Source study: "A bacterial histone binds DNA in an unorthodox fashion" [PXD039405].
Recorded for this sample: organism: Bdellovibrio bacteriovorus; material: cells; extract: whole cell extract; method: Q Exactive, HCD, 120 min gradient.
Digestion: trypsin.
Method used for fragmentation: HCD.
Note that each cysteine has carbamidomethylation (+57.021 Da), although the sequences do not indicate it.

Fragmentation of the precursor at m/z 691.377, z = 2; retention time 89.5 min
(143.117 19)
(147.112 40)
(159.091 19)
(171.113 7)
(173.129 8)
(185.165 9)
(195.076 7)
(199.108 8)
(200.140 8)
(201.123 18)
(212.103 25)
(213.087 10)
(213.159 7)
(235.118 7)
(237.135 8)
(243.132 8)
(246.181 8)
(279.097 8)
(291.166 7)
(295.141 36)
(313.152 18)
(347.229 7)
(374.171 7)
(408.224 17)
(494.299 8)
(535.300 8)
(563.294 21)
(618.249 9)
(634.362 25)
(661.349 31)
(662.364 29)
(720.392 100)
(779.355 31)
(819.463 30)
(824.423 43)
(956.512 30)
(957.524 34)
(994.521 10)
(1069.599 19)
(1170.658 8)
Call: NPTLHVPEFTVK
Probability correct: 99%
Matched intensity: 70%; Bonds covered: 10 of 11; Protein match: Methionine ABC transporter ATP-binding protein (B9G79_13110, A0A1Z3NAD5); Taxon: Bdellovibrio bacteriovorus; Neutral mass: 1380.739 Da
Peak identities: y1 at 147.112 | y2 at 246.181 | y3 at 347.229 | y4 at 494.299 | y6 at 720.392 | y7 at 819.463 | y8 at 956.512 | y9 at 1069.599 | y9 2+ at 535.300 | y10 at 1170.658 | y11 2+ at 634.362 | b2 at 212.103 | b3 at 313.152 | b5 at 563.294 | b6 at 662.364 | b2-NH3 at 195.076 | b3-H2O at 295.141 | b4-H2O at 408.224 | internal PT-CO at 171.113 | internal TV-CO at 173.129 | internal PT at 199.108 | internal TV at 201.123 | internal HV at 237.135 | internal PEF at 374.171 | y8 13C at 957.524